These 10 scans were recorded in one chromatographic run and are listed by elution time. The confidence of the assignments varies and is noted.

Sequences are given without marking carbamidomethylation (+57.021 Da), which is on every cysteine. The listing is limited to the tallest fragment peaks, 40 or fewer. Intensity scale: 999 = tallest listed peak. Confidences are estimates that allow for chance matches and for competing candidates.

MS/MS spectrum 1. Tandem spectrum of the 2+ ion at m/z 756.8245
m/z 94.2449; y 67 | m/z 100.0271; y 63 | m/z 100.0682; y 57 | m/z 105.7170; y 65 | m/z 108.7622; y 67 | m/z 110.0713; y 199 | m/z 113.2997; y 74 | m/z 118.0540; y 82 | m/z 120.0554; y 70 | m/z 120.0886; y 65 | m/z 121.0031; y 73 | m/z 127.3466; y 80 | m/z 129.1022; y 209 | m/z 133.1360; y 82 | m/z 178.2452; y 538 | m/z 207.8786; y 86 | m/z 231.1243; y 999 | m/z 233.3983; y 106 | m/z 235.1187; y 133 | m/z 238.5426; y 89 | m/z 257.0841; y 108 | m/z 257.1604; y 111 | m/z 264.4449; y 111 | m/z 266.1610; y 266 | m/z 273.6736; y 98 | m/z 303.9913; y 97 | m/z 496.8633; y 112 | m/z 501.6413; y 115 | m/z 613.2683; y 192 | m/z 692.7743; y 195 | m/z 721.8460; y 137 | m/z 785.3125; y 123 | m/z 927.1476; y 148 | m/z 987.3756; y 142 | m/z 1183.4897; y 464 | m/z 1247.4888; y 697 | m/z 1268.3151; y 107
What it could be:
1) KHPYSDGDFGM[Oxidation]DK (prob. 0.90)
Mods: oxidation on M11
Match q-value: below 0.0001
Order taken from the database: P3-Y4, S5-D6, G7-D8, F9-K13
Marked peaks:
m/z 94.2449; y 67; label unknown | m/z 100.0271; y 63; label unknown | m/z 100.0682; y 57; label unknown | m/z 105.7170; y 65; label unknown | m/z 108.7622; y 67; label unknown | m/z 110.0713; y 199; label imm H | m/z 113.2997; y 74; label unknown | m/z 118.0540; y 82; label unknown | m/z 120.0554; y 70; label unknown | m/z 120.0886; y 65; label unknown | m/z 121.0031; y 73; label unknown | m/z 127.3466; y 80; label unknown | m/z 129.1022; y 209; label y1-H2O | m/z 133.1360; y 82; label unknown | m/z 178.2452; y 538; label unknown | m/z 207.8786; y 86; label unknown | m/z 231.1243; y 999; label unknown | m/z 233.3983; y 106; label unknown | m/z 235.1187; y 133; label unknown | m/z 238.5426; y 89; label unknown | m/z 257.0841; y 108; label unknown | m/z 257.1604; y 111; label unknown | m/z 264.4449; y 111; label unknown | m/z 266.1610; y 266; label b2 | m/z 273.6736; y 98; label unknown | m/z 303.9913; y 97; label unknown | m/z 496.8633; y 112; label unknown | m/z 501.6413; y 115; label unknown | m/z 613.2683; y 192; label y5 | m/z 692.7743; y 195; label y12^2+ | m/z 721.8460; y 137; label unknown | m/z 785.3125; y 123; label y7 | m/z 927.1476; y 148; label unknown | m/z 987.3756; y 142; label y9 | m/z 1183.4897; y 464; label y11-CH4SO | m/z 1247.4888; y 697; label y11 | m/z 1268.3151; y 107; label unknown

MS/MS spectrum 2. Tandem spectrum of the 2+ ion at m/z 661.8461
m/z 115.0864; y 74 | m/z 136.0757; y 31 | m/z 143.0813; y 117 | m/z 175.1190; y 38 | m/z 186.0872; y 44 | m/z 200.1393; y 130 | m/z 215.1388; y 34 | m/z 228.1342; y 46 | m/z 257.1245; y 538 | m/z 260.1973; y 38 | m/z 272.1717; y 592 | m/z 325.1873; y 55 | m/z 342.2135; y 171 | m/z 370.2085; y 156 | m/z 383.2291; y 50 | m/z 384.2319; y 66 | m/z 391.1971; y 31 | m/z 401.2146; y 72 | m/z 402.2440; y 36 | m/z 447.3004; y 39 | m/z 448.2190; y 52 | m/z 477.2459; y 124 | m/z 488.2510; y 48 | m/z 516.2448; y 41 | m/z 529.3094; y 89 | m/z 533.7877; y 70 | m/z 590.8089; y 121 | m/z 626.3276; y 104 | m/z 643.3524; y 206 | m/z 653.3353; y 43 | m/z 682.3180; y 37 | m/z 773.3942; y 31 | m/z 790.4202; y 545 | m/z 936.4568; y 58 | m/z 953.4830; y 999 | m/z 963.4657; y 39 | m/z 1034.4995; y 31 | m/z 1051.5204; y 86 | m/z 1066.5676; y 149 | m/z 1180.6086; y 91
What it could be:
1) AANIYFNKEPR (prob. 0.99)
Mods: none
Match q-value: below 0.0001
Order taken from the database: none
Marked peaks:
m/z 115.0864; y 74; label a2 | m/z 136.0757; y 31; label imm Y | m/z 143.0813; y 117; label b2 | m/z 175.1190; y 38; label y1 | m/z 186.0872; y 44; label int(AN) | m/z 200.1393; y 130; label int(NI-CO) | m/z 215.1388; y 34; label unknown | m/z 228.1342; y 46; label int(NI) | m/z 257.1245; y 538; label b3 | m/z 260.1973; y 38; label unknown | m/z 272.1717; y 592; label y2 | m/z 325.1873; y 55; label unknown | m/z 342.2135; y 171; label a4 | m/z 370.2085; y 156; label b4 | m/z 383.2291; y 50; label unknown | m/z 384.2319; y 66; label unknown | m/z 391.1971; y 31; label int(NIY) | m/z 401.2146; y 72; label y3 | m/z 402.2440; y 36; label unknown | m/z 447.3004; y 39; label unknown | m/z 448.2190; y 52; label unknown | m/z 477.2459; y 124; label y7^2+ | m/z 488.2510; y 48; label unknown | m/z 516.2448; y 41; label b5-NH3 | m/z 529.3094; y 89; label y4 | m/z 533.7877; y 70; label y8^2+ | m/z 590.8089; y 121; label y9^2+ | m/z 626.3276; y 104; label y10^2+ | m/z 643.3524; y 206; label y5 | m/z 653.3353; y 43; label prec-NH3^2+ | m/z 682.3180; y 37; label unknown | m/z 773.3942; y 31; label y6-NH3 | m/z 790.4202; y 545; label y6 | m/z 936.4568; y 58; label y7-NH3 | m/z 953.4830; y 999; label y7 | m/z 963.4657; y 39; label unknown | m/z 1034.4995; y 31; label b9-NH3 | m/z 1051.5204; y 86; label b9 | m/z 1066.5676; y 149; label y8 | m/z 1180.6086; y 91; label y9

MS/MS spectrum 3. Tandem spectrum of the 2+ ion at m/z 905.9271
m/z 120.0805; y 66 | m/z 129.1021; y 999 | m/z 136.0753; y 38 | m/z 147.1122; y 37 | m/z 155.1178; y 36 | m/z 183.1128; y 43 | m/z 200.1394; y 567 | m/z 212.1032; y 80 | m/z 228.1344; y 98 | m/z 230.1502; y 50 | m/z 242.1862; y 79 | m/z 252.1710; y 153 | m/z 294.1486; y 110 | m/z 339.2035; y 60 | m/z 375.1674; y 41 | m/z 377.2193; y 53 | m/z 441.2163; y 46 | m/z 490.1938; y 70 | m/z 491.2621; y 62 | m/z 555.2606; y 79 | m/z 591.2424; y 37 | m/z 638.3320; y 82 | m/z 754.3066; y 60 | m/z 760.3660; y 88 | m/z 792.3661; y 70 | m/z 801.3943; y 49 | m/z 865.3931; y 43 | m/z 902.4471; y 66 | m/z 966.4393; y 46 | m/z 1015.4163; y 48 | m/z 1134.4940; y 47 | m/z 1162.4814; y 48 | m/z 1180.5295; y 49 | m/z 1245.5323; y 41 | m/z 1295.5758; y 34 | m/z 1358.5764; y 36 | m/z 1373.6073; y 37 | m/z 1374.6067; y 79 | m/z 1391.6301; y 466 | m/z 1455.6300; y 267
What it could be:
1) NLKPNYDTYFNFM[Oxidation]K (prob. 0.99)
Mods: oxidation on M13
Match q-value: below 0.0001
Order taken from the database: N1-L2, N5-D7, Y9-F10
Marked peaks:
m/z 120.0805; y 66; label imm F | m/z 129.1021; y 999; label y1-H2O | m/z 136.0753; y 38; label imm Y | m/z 147.1122; y 37; label y1 | m/z 155.1178; y 36; label unknown | m/z 183.1128; y 43; label unknown | m/z 200.1394; y 567; label a2 | m/z 212.1032; y 80; label unknown | m/z 228.1344; y 98; label b2 | m/z 230.1502; y 50; label y2-CH4SO | m/z 242.1862; y 79; label unknown | m/z 252.1710; y 153; label unknown | m/z 294.1486; y 110; label y2 | m/z 339.2035; y 60; label b3-NH3 | m/z 375.1674; y 41; label int(PNY) | m/z 377.2193; y 53; label y3-CH4SO | m/z 441.2163; y 46; label y3 | m/z 490.1938; y 70; label int(PNYD) | m/z 491.2621; y 62; label y4-CH4SO | m/z 555.2606; y 79; label y4 | m/z 591.2424; y 37; label int(PNYDT) | m/z 638.3320; y 82; label y5-CH4SO | m/z 754.3066; y 60; label int(PNYDTY) | m/z 760.3660; y 88; label y12-CH4SO^2+ | m/z 792.3661; y 70; label y12^2+ | m/z 801.3943; y 49; label y6-CH4SO | m/z 865.3931; y 43; label y6 | m/z 902.4471; y 66; label y7-CH4SO | m/z 966.4393; y 46; label y7 | m/z 1015.4163; y 48; label unknown | m/z 1134.4940; y 47; label unknown | m/z 1162.4814; y 48; label unknown | m/z 1180.5295; y 49; label y9-CH4SO | m/z 1245.5323; y 41; label unknown | m/z 1295.5758; y 34; label unknown | m/z 1358.5764; y 36; label y10 | m/z 1373.6073; y 37; label unknown | m/z 1374.6067; y 79; label unknown | m/z 1391.6301; y 466; label y11-CH4SO | m/z 1455.6300; y 267; label y11

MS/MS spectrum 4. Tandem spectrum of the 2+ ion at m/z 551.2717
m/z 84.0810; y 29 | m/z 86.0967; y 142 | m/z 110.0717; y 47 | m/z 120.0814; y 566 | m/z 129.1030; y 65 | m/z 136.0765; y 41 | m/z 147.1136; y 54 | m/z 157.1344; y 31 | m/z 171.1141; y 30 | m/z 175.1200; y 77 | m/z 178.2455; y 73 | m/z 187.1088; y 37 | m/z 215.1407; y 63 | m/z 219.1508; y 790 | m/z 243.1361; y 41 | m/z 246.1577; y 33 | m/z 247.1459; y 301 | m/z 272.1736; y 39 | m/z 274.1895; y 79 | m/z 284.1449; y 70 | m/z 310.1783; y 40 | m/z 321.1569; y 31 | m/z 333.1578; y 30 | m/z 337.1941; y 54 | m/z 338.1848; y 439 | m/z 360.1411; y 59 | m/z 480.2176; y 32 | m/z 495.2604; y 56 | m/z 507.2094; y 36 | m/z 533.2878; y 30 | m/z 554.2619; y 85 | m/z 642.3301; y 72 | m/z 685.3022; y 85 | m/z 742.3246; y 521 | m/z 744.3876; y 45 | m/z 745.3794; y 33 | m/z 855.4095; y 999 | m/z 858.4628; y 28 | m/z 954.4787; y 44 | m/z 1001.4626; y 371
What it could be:
1) FVLGMTDYR (prob. 0.99)
Mods: none
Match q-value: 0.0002
Order taken from the database: T6-D7
Marked peaks:
m/z 84.0810; y 29; label unknown | m/z 86.0967; y 142; label imm L/I | m/z 110.0717; y 47; label unknown | m/z 120.0814; y 566; label imm F | m/z 129.1030; y 65; label unknown | m/z 136.0765; y 41; label imm Y | m/z 147.1136; y 54; label unknown | m/z 157.1344; y 31; label unknown | m/z 171.1141; y 30; label int(LG) | m/z 175.1200; y 77; label y1 | m/z 178.2455; y 73; label unknown | m/z 187.1088; y 37; label unknown | m/z 215.1407; y 63; label unknown | m/z 219.1508; y 790; label a2 | m/z 243.1361; y 41; label unknown | m/z 246.1577; y 33; label unknown | m/z 247.1459; y 301; label b2 | m/z 272.1736; y 39; label unknown | m/z 274.1895; y 79; label unknown | m/z 284.1449; y 70; label unknown | m/z 310.1783; y 40; label unknown | m/z 321.1569; y 31; label y2-NH3 | m/z 333.1578; y 30; label unknown | m/z 337.1941; y 54; label unknown | m/z 338.1848; y 439; label y2 | m/z 360.1411; y 59; label unknown | m/z 480.2176; y 32; label unknown | m/z 495.2604; y 56; label unknown | m/z 507.2094; y 36; label unknown | m/z 533.2878; y 30; label unknown | m/z 554.2619; y 85; label y4 | m/z 642.3301; y 72; label unknown | m/z 685.3022; y 85; label y5 | m/z 742.3246; y 521; label y6 | m/z 744.3876; y 45; label unknown | m/z 745.3794; y 33; label unknown | m/z 855.4095; y 999; label y7 | m/z 858.4628; y 28; label unknown | m/z 954.4787; y 44; label y8 | m/z 1001.4626; y 371; label unknown

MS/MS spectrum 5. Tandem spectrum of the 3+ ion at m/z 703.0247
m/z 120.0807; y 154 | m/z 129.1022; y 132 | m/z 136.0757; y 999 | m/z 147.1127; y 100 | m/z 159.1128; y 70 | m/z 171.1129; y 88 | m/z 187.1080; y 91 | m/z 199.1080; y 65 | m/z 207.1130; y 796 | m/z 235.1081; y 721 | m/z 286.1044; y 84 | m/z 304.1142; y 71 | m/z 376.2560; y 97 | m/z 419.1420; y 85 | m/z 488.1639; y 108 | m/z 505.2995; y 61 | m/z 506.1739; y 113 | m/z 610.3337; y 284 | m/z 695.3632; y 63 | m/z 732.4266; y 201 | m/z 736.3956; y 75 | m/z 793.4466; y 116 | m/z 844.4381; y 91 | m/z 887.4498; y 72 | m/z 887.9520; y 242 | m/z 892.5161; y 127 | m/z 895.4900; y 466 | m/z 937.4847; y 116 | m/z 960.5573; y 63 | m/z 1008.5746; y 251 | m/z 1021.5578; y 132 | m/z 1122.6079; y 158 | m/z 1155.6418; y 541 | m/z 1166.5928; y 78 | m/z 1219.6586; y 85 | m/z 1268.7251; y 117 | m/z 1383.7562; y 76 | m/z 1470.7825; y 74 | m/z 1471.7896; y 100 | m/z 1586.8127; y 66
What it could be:
1) YAVSTDSDIFLYNLETKK (prob. 0.99)
Mods: none
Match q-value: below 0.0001
Order taken from the database: Y1-A2, S4-D6, N13-L14, T16-K17
Marked peaks:
m/z 120.0807; y 154; label imm F | m/z 129.1022; y 132; label y1-H2O | m/z 136.0757; y 999; label imm Y | m/z 147.1127; y 100; label y1 | m/z 159.1128; y 70; label unknown | m/z 171.1129; y 88; label int(AV) | m/z 187.1080; y 91; label unknown | m/z 199.1080; y 65; label unknown | m/z 207.1130; y 796; label a2 | m/z 235.1081; y 721; label b2 | m/z 286.1044; y 84; label int(STD-H2O) | m/z 304.1142; y 71; label int(STD) | m/z 376.2560; y 97; label y3 | m/z 419.1420; y 85; label int(TDSD) | m/z 488.1639; y 108; label unknown | m/z 505.2995; y 61; label y4 | m/z 506.1739; y 113; label unknown | m/z 610.3337; y 284; label unknown | m/z 695.3632; y 63; label unknown | m/z 732.4266; y 201; label y6 | m/z 736.3956; y 75; label unknown | m/z 793.4466; y 116; label unknown | m/z 844.4381; y 91; label unknown | m/z 887.4498; y 72; label y15^2+ | m/z 887.9520; y 242; label unknown | m/z 892.5161; y 127; label unknown | m/z 895.4900; y 466; label y7 | m/z 937.4847; y 116; label unknown | m/z 960.5573; y 63; label unknown | m/z 1008.5746; y 251; label y8 | m/z 1021.5578; y 132; label unknown | m/z 1122.6079; y 158; label unknown | m/z 1155.6418; y 541; label y9 | m/z 1166.5928; y 78; label unknown | m/z 1219.6586; y 85; label unknown | m/z 1268.7251; y 117; label y10 | m/z 1383.7562; y 76; label y11 | m/z 1470.7825; y 74; label y12 | m/z 1471.7896; y 100; label y12 isotope | m/z 1586.8127; y 66; label unknown
Probable second peptide in the scan: VSPTEVDVIFTAK [z=2] - b2 187.1080, y7 793.4466, y8 892.5161, y9 1021.5578, y10 1122.6079, y11 1219.6586

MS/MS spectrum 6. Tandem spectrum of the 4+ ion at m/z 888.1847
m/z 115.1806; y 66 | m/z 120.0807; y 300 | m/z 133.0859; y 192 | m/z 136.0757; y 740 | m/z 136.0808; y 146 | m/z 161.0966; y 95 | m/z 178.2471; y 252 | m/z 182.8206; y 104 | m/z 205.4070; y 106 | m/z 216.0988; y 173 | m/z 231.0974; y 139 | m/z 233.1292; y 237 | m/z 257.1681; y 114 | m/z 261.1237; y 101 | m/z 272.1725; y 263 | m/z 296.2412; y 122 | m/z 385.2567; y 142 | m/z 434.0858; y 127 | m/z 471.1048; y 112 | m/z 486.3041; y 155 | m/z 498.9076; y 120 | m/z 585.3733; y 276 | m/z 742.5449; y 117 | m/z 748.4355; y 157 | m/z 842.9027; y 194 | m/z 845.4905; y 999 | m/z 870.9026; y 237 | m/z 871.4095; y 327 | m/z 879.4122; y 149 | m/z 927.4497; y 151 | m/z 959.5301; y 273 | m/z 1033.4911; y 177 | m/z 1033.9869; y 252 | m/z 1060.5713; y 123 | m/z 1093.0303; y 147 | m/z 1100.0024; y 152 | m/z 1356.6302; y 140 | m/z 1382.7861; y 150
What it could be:
1) LM[Oxidation]GMGIFCHELGHALGLPDFYNTNPYVTLPR (prob. 0.75)
2) LMGM[Oxidation]GIFCHELGHALGLPDFYNTNPYVTLPR (prob. 0.15)
Marked peaks (best match):
m/z 115.1806; y 66; label unknown | m/z 120.0807; y 300; label imm F | m/z 133.0859; y 192; label unknown | m/z 136.0757; y 740; label imm Y | m/z 136.0808; y 146; label unknown | m/z 161.0966; y 95; label unknown | m/z 178.2471; y 252; label unknown | m/z 182.8206; y 104; label unknown | m/z 205.4070; y 106; label unknown | m/z 216.0988; y 173; label int(NT) | m/z 231.0974; y 139; label unknown | m/z 233.1292; y 237; label a2 | m/z 257.1681; y 114; label unknown | m/z 261.1237; y 101; label b2 | m/z 272.1725; y 263; label y2 | m/z 296.2412; y 122; label unknown | m/z 385.2567; y 142; label y3 | m/z 434.0858; y 127; label unknown | m/z 471.1048; y 112; label unknown | m/z 486.3041; y 155; label y4 | m/z 498.9076; y 120; label unknown | m/z 585.3733; y 276; label y5 | m/z 742.5449; y 117; label unknown | m/z 748.4355; y 157; label y6 | m/z 842.9027; y 194; label unknown | m/z 845.4905; y 999; label y7 | m/z 870.9026; y 237; label b16^2+ | m/z 871.4095; y 327; label b16^2+ isotope | m/z 879.4122; y 149; label unknown | m/z 927.4497; y 151; label b17^2+ | m/z 959.5301; y 273; label y8 | m/z 1033.4911; y 177; label b19^2+ | m/z 1033.9869; y 252; label b19^2+ isotope | m/z 1060.5713; y 123; label y9 | m/z 1093.0303; y 147; label unknown | m/z 1100.0024; y 152; label unknown | m/z 1356.6302; y 140; label unknown | m/z 1382.7861; y 150; label unknown

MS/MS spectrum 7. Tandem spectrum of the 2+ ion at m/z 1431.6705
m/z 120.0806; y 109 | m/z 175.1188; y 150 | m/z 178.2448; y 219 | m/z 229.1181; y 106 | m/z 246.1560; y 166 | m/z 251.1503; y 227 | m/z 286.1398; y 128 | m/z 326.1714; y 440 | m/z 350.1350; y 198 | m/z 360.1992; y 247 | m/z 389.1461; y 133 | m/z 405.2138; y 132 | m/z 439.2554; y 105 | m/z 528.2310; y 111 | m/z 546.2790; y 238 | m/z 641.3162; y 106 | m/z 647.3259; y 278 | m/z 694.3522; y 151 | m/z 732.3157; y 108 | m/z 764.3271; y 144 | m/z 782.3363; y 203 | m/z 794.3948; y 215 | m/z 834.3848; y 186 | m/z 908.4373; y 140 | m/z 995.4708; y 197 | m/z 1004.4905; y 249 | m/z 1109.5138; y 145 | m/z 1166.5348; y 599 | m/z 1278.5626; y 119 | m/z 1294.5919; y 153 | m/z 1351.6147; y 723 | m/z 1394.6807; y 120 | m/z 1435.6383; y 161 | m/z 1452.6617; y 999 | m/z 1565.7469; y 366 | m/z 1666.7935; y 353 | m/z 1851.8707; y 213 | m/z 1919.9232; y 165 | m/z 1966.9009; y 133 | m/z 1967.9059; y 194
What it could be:
1) LDGFSFDIDGQTITGQGNSNFTWNAR selected as M+1 (prob. 0.90)
Mods: none
Order taken from the database: L1-D2, F4-D7, G10-Q11
Marked peaks:
m/z 120.0806; y 109; label imm F | m/z 175.1188; y 150; label y1 | m/z 178.2448; y 219; label unknown | m/z 229.1181; y 106; label b2 | m/z 246.1560; y 166; label y2 | m/z 251.1503; y 227; label unknown | m/z 286.1398; y 128; label b3 | m/z 326.1714; y 440; label unknown | m/z 350.1350; y 198; label int(SFD) | m/z 360.1992; y 247; label y3 | m/z 389.1461; y 133; label unknown | m/z 405.2138; y 132; label unknown | m/z 439.2554; y 105; label unknown | m/z 528.2310; y 111; label unknown | m/z 546.2790; y 238; label y4 | m/z 641.3162; y 106; label unknown | m/z 647.3259; y 278; label y5 | m/z 694.3522; y 151; label unknown | m/z 732.3157; y 108; label unknown | m/z 764.3271; y 144; label b7-H2O | m/z 782.3363; y 203; label b7 | m/z 794.3948; y 215; label y6 | m/z 834.3848; y 186; label unknown | m/z 908.4373; y 140; label y7 | m/z 995.4708; y 197; label y8 | m/z 1004.4905; y 249; label unknown | m/z 1109.5138; y 145; label y9 | m/z 1166.5348; y 599; label y10 | m/z 1278.5626; y 119; label b12-H2O | m/z 1294.5919; y 153; label y11 | m/z 1351.6147; y 723; label y12 | m/z 1394.6807; y 120; label unknown | m/z 1435.6383; y 161; label y13-NH3 | m/z 1452.6617; y 999; label y13 | m/z 1565.7469; y 366; label y14 | m/z 1666.7935; y 353; label y15 | m/z 1851.8707; y 213; label y17 | m/z 1919.9232; y 165; label unknown | m/z 1966.9009; y 133; label y18 | m/z 1967.9059; y 194; label y18 isotope

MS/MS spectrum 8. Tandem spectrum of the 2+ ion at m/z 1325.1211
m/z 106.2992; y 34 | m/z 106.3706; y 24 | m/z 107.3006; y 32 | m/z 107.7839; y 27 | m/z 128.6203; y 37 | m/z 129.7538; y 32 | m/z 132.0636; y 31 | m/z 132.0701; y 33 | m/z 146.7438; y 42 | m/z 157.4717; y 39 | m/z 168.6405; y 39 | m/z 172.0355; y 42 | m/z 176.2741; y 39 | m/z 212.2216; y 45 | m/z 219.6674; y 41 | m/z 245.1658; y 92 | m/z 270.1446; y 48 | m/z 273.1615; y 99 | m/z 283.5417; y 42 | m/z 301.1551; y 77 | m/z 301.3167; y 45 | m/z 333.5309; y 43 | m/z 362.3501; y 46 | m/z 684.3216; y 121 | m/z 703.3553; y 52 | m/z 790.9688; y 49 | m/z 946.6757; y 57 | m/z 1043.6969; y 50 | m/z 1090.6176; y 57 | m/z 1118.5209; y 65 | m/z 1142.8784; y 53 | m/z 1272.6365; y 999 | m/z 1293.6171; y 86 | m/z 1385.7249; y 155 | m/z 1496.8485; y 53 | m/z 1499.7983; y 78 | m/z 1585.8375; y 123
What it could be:
1) NESEMNDMLSLIPQASGMVLEGQR (prob. 0.60)
Marked peaks:
m/z 106.2992; y 34; label unknown | m/z 106.3706; y 24; label unknown | m/z 107.3006; y 32; label unknown | m/z 107.7839; y 27; label unknown | m/z 128.6203; y 37; label unknown | m/z 129.7538; y 32; label unknown | m/z 132.0636; y 31; label unknown | m/z 132.0701; y 33; label unknown | m/z 146.7438; y 42; label unknown | m/z 157.4717; y 39; label unknown | m/z 168.6405; y 39; label unknown | m/z 172.0355; y 42; label unknown | m/z 176.2741; y 39; label unknown | m/z 212.2216; y 45; label unknown | m/z 219.6674; y 41; label unknown | m/z 245.1658; y 92; label unknown | m/z 270.1446; y 48; label unknown | m/z 273.1615; y 99; label unknown | m/z 283.5417; y 42; label unknown | m/z 301.1551; y 77; label unknown | m/z 301.3167; y 45; label unknown | m/z 333.5309; y 43; label unknown | m/z 362.3501; y 46; label unknown | m/z 684.3216; y 121; label unknown | m/z 703.3553; y 52; label unknown | m/z 790.9688; y 49; label unknown | m/z 946.6757; y 57; label unknown | m/z 1043.6969; y 50; label unknown | m/z 1090.6176; y 57; label unknown | m/z 1118.5209; y 65; label unknown | m/z 1142.8784; y 53; label unknown | m/z 1272.6365; y 999; label y12 | m/z 1293.6171; y 86; label unknown | m/z 1385.7249; y 155; label y13 | m/z 1496.8485; y 53; label unknown | m/z 1499.7983; y 78; label unknown | m/z 1585.8375; y 123; label y15

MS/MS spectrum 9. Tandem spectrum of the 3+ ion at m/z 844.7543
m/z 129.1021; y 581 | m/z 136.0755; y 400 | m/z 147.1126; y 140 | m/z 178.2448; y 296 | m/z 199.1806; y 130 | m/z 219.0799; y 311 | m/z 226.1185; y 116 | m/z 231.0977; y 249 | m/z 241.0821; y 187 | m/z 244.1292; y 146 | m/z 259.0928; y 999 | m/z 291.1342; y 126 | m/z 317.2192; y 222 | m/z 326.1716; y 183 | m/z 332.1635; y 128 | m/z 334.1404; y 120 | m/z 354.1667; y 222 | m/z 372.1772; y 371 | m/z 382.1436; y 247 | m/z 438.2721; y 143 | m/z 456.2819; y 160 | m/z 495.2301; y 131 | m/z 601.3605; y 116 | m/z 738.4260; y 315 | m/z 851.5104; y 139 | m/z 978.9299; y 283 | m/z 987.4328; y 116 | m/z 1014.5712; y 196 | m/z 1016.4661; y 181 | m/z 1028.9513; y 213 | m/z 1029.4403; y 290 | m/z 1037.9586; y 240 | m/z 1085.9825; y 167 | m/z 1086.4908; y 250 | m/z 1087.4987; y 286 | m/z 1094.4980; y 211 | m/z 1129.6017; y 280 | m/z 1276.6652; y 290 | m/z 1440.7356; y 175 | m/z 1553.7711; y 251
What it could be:
1) EEIIAM[Oxidation]YLNYFDYLHNAVGIK (prob. 0.99)
Mods: oxidation on M6
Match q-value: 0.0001
Order taken from the database: I4-L8, N9-Y10, N16-V18, G19-I20
Marked peaks:
m/z 129.1021; y 581; label y1-H2O | m/z 136.0755; y 400; label imm Y | m/z 147.1126; y 140; label y1 | m/z 178.2448; y 296; label unknown | m/z 199.1806; y 130; label unknown | m/z 219.0799; y 311; label int(AM[Oxidation]) | m/z 226.1185; y 116; label unknown | m/z 231.0977; y 249; label a2 | m/z 241.0821; y 187; label b2-H2O | m/z 244.1292; y 146; label unknown | m/z 259.0928; y 999; label b2 | m/z 291.1342; y 126; label unknown | m/z 317.2192; y 222; label y3 | m/z 326.1716; y 183; label unknown | m/z 332.1635; y 128; label int(IAM[Oxidation]) | m/z 334.1404; y 120; label unknown | m/z 354.1667; y 222; label b3-H2O | m/z 372.1772; y 371; label b3 | m/z 382.1436; y 247; label int(AM[Oxidation]Y) | m/z 438.2721; y 143; label unknown | m/z 456.2819; y 160; label unknown | m/z 495.2301; y 131; label int(IAM[Oxidation]Y) | m/z 601.3605; y 116; label y6 | m/z 738.4260; y 315; label y7 | m/z 851.5104; y 139; label y8 | m/z 978.9299; y 283; label unknown | m/z 987.4328; y 116; label unknown | m/z 1014.5712; y 196; label y9 | m/z 1016.4661; y 181; label unknown | m/z 1028.9513; y 213; label unknown | m/z 1029.4403; y 290; label unknown | m/z 1037.9586; y 240; label unknown | m/z 1085.9825; y 167; label unknown | m/z 1086.4908; y 250; label unknown | m/z 1087.4987; y 286; label unknown | m/z 1094.4980; y 211; label unknown | m/z 1129.6017; y 280; label y10 | m/z 1276.6652; y 290; label y11 | m/z 1440.7356; y 175; label unknown | m/z 1553.7711; y 251; label y13

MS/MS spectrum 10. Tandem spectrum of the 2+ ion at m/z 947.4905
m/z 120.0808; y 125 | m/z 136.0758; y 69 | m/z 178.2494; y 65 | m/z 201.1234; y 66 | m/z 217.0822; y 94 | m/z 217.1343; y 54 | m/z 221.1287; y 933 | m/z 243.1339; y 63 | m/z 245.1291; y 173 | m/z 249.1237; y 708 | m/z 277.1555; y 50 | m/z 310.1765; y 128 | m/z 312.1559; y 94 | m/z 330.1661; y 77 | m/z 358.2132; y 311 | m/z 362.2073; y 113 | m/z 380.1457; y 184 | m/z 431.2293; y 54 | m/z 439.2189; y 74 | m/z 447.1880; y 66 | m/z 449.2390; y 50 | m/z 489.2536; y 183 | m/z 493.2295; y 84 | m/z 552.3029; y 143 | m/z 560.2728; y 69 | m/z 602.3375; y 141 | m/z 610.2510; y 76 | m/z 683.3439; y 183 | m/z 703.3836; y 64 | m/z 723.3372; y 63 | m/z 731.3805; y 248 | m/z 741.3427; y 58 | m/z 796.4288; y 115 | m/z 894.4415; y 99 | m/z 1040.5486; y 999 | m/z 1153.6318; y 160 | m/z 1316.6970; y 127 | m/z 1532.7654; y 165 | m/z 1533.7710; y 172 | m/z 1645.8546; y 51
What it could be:
1) TFISEYIPFLMLEYK (prob. 0.99)
Mods: none
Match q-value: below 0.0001
Order taken from the database: T1-F2, P8-F9, Y14-K15
Marked peaks:
m/z 120.0808; y 125; label imm F | m/z 136.0758; y 69; label imm Y | m/z 178.2494; y 65; label unknown | m/z 201.1234; y 66; label int(IS) | m/z 217.0822; y 94; label int(SE) | m/z 217.1343; y 54; label int(PF-CO) | m/z 221.1287; y 933; label a2 | m/z 243.1339; y 63; label int(LE) | m/z 245.1291; y 173; label int(PF) | m/z 249.1237; y 708; label b2 | m/z 277.1555; y 50; label int(YI) | m/z 310.1765; y 128; label y2 | m/z 312.1559; y 94; label int(ISE-H2O) | m/z 330.1661; y 77; label int(ISE) | m/z 358.2132; y 311; label int(IPF) | m/z 362.2073; y 113; label b3 | m/z 380.1457; y 184; label int(SEY) | m/z 431.2293; y 54; label b4-H2O | m/z 439.2189; y 74; label y3 | m/z 447.1880; y 66; label unknown | m/z 449.2390; y 50; label b4 | m/z 489.2536; y 183; label int(PFLM) | m/z 493.2295; y 84; label int(ISEY) | m/z 552.3029; y 143; label y4 | m/z 560.2728; y 69; label b5-H2O | m/z 602.3375; y 141; label int(PFLML) | m/z 610.2510; y 76; label unknown | m/z 683.3439; y 183; label y5 | m/z 703.3836; y 64; label unknown | m/z 723.3372; y 63; label b6-H2O | m/z 731.3805; y 248; label int(PFLMLE) | m/z 741.3427; y 58; label b6 | m/z 796.4288; y 115; label y6 | m/z 894.4415; y 99; label unknown | m/z 1040.5486; y 999; label y8 | m/z 1153.6318; y 160; label y9 | m/z 1316.6970; y 127; label y10 | m/z 1532.7654; y 165; label y12 | m/z 1533.7710; y 172; label y12 isotope | m/z 1645.8546; y 51; label y13

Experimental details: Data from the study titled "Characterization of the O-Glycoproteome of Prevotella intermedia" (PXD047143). In terms of species, the sample is from Prevotella intermedia ATCC 25611 = DSM 20706. Prevotella intermedia was fractionated into membrane, soluble, detergent-extracted inner membrane and outer membrane vesicle samples to characterise its O-glycoproteome. Some membrane and vesicle samples were partially deglycosylated with trifluoromethanesulfonic acid. Proteins were separated by SDS-PAGE into 12 gel segments, digested and analysed by LC-MS/MS. Experimental condition: strain: ATCC 25611. For digestion, trypsin was used. The peptides were measured on Orbitrap Fusion Lumos.